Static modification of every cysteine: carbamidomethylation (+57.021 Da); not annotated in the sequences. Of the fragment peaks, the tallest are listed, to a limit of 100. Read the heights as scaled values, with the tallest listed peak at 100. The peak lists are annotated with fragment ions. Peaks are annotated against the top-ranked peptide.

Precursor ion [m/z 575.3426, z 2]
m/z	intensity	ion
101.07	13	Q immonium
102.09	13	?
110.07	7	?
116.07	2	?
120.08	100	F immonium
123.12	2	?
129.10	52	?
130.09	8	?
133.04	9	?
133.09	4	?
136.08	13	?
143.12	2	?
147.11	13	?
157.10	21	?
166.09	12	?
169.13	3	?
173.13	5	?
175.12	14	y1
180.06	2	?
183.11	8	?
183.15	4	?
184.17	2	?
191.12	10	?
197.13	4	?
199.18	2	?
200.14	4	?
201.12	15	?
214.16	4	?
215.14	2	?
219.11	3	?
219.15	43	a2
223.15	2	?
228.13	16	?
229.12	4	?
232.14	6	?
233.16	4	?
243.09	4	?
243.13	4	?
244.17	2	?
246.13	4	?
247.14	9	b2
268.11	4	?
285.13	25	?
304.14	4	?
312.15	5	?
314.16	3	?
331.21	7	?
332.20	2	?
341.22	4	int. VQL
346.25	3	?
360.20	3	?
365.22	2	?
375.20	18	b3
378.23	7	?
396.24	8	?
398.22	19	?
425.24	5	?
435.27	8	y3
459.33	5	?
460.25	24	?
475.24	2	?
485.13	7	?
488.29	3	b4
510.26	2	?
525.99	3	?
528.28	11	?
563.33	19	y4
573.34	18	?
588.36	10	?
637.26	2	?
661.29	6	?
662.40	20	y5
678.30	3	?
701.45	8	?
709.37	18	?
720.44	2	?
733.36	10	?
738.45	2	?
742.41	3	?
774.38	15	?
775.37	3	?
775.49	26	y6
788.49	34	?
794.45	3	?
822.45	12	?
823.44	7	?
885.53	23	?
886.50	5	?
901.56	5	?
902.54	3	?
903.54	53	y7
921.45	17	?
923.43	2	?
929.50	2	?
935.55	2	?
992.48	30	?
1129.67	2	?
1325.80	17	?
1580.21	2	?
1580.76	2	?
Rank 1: FVQLVQFLR
P(correct): 0.99
Formula: C56H88N14O12
Theoretical neutral mass: 1148.6706 Da
Explained intensity: 32%
Cleavages seen: 6 of 8
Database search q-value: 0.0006
Species: Danio rerio
Residues the ladder does not order: F1-V2, F7-L8

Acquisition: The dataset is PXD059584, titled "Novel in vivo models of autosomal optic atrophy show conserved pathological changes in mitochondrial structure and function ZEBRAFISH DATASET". The sample was obtained from Danio rerio. The sample: material: larval heads. The digest was prepared with trypsin. Mass spectrometer: Q Exactive. Note that fragments of known charge are reported as if singly charged.